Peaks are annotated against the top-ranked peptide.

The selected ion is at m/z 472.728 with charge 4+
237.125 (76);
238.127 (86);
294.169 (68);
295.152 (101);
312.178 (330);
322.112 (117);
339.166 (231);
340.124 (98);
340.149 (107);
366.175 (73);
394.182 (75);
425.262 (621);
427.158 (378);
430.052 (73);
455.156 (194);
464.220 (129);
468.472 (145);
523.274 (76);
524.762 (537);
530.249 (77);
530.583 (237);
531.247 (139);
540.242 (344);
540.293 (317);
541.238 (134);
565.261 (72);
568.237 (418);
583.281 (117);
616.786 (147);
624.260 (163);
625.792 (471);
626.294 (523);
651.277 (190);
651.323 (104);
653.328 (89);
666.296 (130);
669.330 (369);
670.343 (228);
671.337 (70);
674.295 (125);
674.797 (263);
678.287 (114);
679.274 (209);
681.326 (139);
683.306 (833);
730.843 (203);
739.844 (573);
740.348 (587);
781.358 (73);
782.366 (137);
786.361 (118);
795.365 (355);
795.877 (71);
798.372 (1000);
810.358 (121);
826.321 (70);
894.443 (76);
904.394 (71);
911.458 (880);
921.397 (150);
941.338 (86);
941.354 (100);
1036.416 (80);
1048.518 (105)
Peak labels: y2 +HR (312.18), y3 +I (425.26), y4 +D (540.29), y5 +E (669.33), y6 +E (798.37), y7 +L (911.46), y8 +H (1048.52), y8^2 (524.76), y10^2 +SD (625.79), y11^2 +D (683.31), y12^2 +L (739.84), y13^2 +Q(-nh3) (795.37), y13^3 (530.58), b12^2 (674.80), y2-H2O (294.17), y2-NH3 (295.15), y5-H2O (651.32), y7-NH3 (894.44), y10-H2O^2 (616.79), y11-H2O^2 (674.30), y12-H2O^2 (730.84), y13-H2O^2 (786.36), b12-NH3^2 (666.30), precursor-NH3^4 (468.47), int(SDH-H2O) (322.11), int(QVQ(-nh3)) (339.17), int(SDH) (340.12), int(Q(-nh3)LD) (340.15), int(DHL) (366.18), int(DSDH) (455.16), y10^2 M+1 (626.29), y12^2 M+1 (740.35)
Assignment: AQVQ(-nh3)LDSDHLEEDIHR [0.75]; alternatively AQ(-nh3)VQLDSDHLEEDIHR [0.10]
From protein: Neurofilament medium polypeptide (NEFM, P07197)
Location: 169-184
Protein's organism: Homo sapiens

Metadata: This sample is of Homo sapiens origin. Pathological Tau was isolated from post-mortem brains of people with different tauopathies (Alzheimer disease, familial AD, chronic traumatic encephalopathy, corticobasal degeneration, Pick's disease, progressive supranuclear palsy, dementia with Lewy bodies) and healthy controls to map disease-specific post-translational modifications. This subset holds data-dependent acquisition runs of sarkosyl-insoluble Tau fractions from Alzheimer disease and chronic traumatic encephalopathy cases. Digestion was done with trypsin. Acquisition instrument: timsTOF Pro.